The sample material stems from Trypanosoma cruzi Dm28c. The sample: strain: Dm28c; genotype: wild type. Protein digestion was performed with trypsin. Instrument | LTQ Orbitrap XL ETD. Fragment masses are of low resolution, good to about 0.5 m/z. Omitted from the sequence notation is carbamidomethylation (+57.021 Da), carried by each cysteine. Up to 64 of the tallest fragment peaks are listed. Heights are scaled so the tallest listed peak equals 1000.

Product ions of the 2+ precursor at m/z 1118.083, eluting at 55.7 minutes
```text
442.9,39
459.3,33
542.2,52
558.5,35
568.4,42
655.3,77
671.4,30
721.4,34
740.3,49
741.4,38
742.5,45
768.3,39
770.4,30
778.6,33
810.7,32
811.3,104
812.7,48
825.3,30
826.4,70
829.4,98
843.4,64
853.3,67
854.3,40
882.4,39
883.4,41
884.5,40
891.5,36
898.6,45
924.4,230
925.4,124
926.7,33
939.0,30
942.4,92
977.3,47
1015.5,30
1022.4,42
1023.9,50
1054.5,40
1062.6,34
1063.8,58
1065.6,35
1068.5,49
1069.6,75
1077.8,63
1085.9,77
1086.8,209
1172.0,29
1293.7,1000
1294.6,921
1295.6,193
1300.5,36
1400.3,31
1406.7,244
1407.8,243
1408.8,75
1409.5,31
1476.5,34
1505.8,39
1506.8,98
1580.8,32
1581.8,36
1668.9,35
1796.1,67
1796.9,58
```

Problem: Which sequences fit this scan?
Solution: ATVDEDVVLPQSVNLSQPAPR [near certain, 99%]

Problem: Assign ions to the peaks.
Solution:
mz,ion
568.4,y5
655.3,y6
768.3,y7
811.3,b8-H2O
829.4,b8
882.4,y8
924.4,b9-H2O
925.4,b9-H2O isotope
942.4,b9
1068.5,y10
1293.7,y12
1294.6,y12 isotope
1406.7,y13
1407.8,y13 isotope
1505.8,y14
1580.8,b15
1581.8,b15 isotope

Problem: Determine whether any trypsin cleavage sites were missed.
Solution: Count: 0.

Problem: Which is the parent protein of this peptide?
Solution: Ras-related protein Rab-7b (TCDM_00086, V5C2R1), residues 338 to 358.